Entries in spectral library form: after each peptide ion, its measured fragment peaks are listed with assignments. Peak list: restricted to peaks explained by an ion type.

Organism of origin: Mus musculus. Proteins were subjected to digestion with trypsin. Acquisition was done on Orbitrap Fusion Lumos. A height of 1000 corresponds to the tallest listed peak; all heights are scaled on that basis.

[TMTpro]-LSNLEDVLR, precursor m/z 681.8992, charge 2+
158.092;82 [y1-NH3]
175.119;677 [y1]
271.176;122 [y2-NH3]
288.203;103 [y2]
305.214;314 [whole tag]
315.166;49 [int. SNL]
358.161;55 [int. LED]
387.271;1000 [y3]
390.303;149 [a1]
418.298;318 [b1]
485.271;65 [y4-NH3]
502.298;238 [y4]
505.330;88 [b2]
619.372;311 [b3]
631.341;51 [y5]
732.457;124 [b4]
744.424;79 [y6]
841.440;66 [y7-NH3]
858.466;75 [y7]
861.498;63 [b5]
945.497;278 [y8]
976.524;454 [b6]
Posterior probability: 99%

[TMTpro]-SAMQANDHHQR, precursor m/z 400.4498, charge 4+
110.071;705 [imm. H]
112.087;66 [imm. R-NH3]
157.108;39 [y1-H2O]
158.092;140 [y1-NH3]
172.108;39 [int. QA-CO]
175.119;642 [y1]
186.087;31 [int. AN]
200.103;20 [int. QA]
220.622;42 [y3++]
225.098;53 [int. DH-CO]
247.130;24 [int. HH-CO]
253.093;50 [int. DH]
266.125;62 [int. HQ]
275.125;85 [int. HH]
286.151;133 [y2-NH3]
303.177;365 [y2]
305.214;211 [whole tag]
364.251;171 [a1]
392.246;962 [b1]
423.210;92 [y3-NH3]
435.288;314 [a2]
440.236;614 [y3]
445.273;170 [b2-H2O]
463.283;1000 [b2]
494.228;33 [y8-H2O++]
560.268;45 [y4-NH3]
566.329;41 [a3]
577.295;602 [y4]
594.324;113 [b3]
692.321;108 [y5]
789.337;57 [y6-NH3]
806.364;169 [y6]
877.401;144 [y7]
988.434;87 [y8-NH3]
Posterior probability: 99%

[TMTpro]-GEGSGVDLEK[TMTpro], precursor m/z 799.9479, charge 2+
305.214;845 [whole tag]
362.236;281 [b1]
451.320;1000 [y1]
463.283;143 [a2]
491.278;327 [b2]
548.299;138 [b3]
580.363;374 [y2]
635.332;170 [b4]
692.352;250 [b5]
693.446;379 [y3]
763.426;160 [a6]
791.422;148 [b6]
808.473;216 [y4]
906.448;728 [b7]
964.561;118 [y6]
1019.534;93 [b8]
1108.618;90 [y8]
1148.577;190 [b9]
Posterior probability: 99%

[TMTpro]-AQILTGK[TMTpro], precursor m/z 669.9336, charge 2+
305.214;611 [whole tag]
348.256;268 [a1]
376.251;1000 [b1]
451.320;526 [y1]
473.303;40 [y6-H2O++]
476.315;101 [a2]
504.309;692 [b2]
508.341;412 [y2]
589.398;202 [a3]
609.389;398 [y3]
617.393;530 [b3]
702.484;49 [a4]
722.472;319 [y4]
730.477;339 [b4]
831.525;112 [b5]
835.555;119 [y5]
870.534;37 [b6-H2O]
888.548;43 [b6]
946.583;72 [y6-NH3]
963.613;91 [y6]
Posterior probability: 99%

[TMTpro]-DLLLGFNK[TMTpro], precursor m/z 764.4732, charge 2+
120.080;351 [imm. F]
199.180;33 [int. LL-CO]
205.096;40 [int. GF]
227.175;36 [int. LL]
305.214;536 [whole tag]
420.241;1000 [b1]
451.319;706 [y1]
505.330;187 [a2]
533.325;729 [b2]
548.339;52 [y2-NH3]
565.363;328 [y2]
618.414;208 [a3]
646.409;700 [b3]
712.430;105 [y3]
731.498;75 [a4]
759.493;305 [b4]
769.451;391 [y4]
816.513;203 [b5]
882.535;205 [y5]
935.587;105 [a6]
963.581;89 [b6]
995.617;63 [y6]
1077.624;85 [b7]
1108.703;83 [y7]
Posterior probability: 99%